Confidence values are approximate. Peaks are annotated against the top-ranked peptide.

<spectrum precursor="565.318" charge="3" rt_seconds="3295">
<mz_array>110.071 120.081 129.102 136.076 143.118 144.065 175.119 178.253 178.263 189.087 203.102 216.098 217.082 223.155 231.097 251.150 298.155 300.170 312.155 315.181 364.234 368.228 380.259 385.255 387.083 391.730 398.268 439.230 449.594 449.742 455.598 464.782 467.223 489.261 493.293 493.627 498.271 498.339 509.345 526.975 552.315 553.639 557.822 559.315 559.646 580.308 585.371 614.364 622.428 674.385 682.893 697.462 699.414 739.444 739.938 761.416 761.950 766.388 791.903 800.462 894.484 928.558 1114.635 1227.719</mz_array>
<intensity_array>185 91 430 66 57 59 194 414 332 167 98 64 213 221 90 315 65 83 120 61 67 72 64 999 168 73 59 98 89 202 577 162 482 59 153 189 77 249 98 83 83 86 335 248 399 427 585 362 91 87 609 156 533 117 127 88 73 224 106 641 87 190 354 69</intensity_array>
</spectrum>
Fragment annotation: [(175.119, "y1 +R"), (385.255, "y3 +PL"), (498.339, "y4 +L"), (585.371, "y5 +S"), (699.414, "y6 +N"), (800.462, "y7 +T"), (928.558, "y8 +K"), (464.782, "y8++"), (1114.635, "y9 +W"), (557.822, "y9++"), (1227.719, "y10 +I"), (614.364, "y10++"), (682.893, "y11++ +H"), (455.598, "y11+++"), (493.293, "y12+++ +L"), (526.975, "y13+++ +T"), (217.082, "b2 +DT"), (467.223, "b4 +LH"), (580.308, "b5 +I"), (766.388, "b6 +W"), (894.484, "b7 +K"), (498.271, "b8++ +T"), (368.228, "y3-NH3"), (391.730, "y7-H2O++"), (674.385, "y11-NH3++"), (312.155, "b3-H2O"), (439.230, "b7-NH3++"), (489.261, "b8-H2O++"), (189.087, "a2"), (552.315, "a5"), (559.315, "precursor-H2O+++"), (559.646, "precursor-NH3+++"), (216.098, "internal TN"), (223.155, "internal LH-CO"), (251.150, "internal LH"), (300.170, "internal IW"), (315.181, "internal WK"), (364.234, "internal LHI"), (110.071, "immonium H"), (493.627, "y12+++ M+1")]
Best hit: DTLHIWKTNSLPLR - likely; else DTIHIWKTNSLPLR - unlikely
Mass alone cannot separate the I and L versions.

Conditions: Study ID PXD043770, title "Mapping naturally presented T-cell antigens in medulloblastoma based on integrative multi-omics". Organism of origin: Homo sapiens. Experimental condition: material: brain tumor tissue; clinical group: medulloblastoma; extract: HLA class II immunoprecipitation (Tü39 and L243). Data were acquired on peptides that had not been treated with a protease. These are HCD spectra acquired on Orbitrap Fusion Lumos.